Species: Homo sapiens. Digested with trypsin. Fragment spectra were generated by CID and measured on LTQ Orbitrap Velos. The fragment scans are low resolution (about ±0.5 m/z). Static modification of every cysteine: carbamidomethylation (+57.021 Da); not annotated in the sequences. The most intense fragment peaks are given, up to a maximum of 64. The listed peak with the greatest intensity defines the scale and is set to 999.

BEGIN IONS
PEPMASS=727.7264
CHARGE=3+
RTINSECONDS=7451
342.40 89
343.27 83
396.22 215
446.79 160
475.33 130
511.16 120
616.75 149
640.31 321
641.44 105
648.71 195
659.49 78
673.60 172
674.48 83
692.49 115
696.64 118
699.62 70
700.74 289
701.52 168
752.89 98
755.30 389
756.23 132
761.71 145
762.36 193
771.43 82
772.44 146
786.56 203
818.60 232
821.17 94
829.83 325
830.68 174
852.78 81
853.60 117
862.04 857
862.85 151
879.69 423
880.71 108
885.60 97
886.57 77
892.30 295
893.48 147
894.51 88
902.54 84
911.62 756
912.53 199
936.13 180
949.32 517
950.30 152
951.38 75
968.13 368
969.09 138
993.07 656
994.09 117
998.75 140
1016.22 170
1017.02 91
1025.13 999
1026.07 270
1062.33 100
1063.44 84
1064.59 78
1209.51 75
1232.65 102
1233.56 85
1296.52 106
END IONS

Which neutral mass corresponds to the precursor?
Computed: 2180.157 Da. Method: (m/z − 1.00728) × 3.

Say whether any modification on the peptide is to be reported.
Reportable modification: yes; a SILAC label on K1, oxidation on M10 and a heavy SILAC label on R19.

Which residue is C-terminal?
Arginine, R.

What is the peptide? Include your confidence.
{"K(+4)NIVSLLLSM(ox)LGHDEDNTR(+6)": 0.99}

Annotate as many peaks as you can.
ion	m/z
y3	396.22
y4	511.16
y5	640.31
y6	755.30
y7	892.30
y7^2+	446.79
y8	949.32
y8^2+	475.33
y9	1062.33
y10	1209.51
y11	1296.52
y11^2+	648.71
y14^2+	818.60
y15^2+	862.04
y16^2+	911.62
y17^2+	968.13
y18^2+	1025.13
b6	659.49
b7	772.44
b8	885.60
b11	1232.65
b11^2+	616.75
b14^2+	771.43
y16-18^2+	902.54
y13^2+ or b14-18^2+	762.36
y6 13C	756.23
y8 13C	950.30
y9 13C	1063.44
b11 13C	1233.56